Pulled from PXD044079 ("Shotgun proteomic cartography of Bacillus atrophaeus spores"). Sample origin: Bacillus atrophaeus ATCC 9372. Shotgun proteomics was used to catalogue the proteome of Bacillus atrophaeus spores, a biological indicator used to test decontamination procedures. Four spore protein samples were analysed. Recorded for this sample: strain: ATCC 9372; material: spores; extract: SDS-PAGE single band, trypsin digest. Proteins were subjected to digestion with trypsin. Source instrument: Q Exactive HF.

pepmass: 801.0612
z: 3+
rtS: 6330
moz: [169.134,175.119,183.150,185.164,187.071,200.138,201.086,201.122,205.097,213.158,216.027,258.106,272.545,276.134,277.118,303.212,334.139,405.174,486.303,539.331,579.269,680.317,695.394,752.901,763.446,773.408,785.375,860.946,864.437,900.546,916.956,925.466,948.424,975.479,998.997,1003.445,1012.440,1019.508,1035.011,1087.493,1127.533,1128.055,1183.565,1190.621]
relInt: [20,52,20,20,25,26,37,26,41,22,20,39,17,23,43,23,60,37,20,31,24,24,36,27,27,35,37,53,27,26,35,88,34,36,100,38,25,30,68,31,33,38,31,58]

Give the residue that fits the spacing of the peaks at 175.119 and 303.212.
Peak-to-peak difference 128.093; matches lysine (K), residue mass 128.095.

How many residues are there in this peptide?
21 residues.

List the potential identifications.
FGEAFESEDAKEGIQAFLEKR - 99%

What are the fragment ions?
m/z 175.119: y1
m/z 205.097: b2
m/z 258.106: internal-GEA
m/z 303.212: y2
m/z 334.139: b3
m/z 405.174: b4
m/z 695.394: y12++
m/z 752.901: y13++
m/z 763.446: y6
m/z 860.946: y15++
m/z 916.956: y16-NH3++
m/z 925.466: y16++
m/z 998.997: y17++

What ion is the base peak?
The peak at m/z 998.997 is the ion y17++, which here means the last 17 residues (FESEDAKEGIQAFLEKR), charge 2+.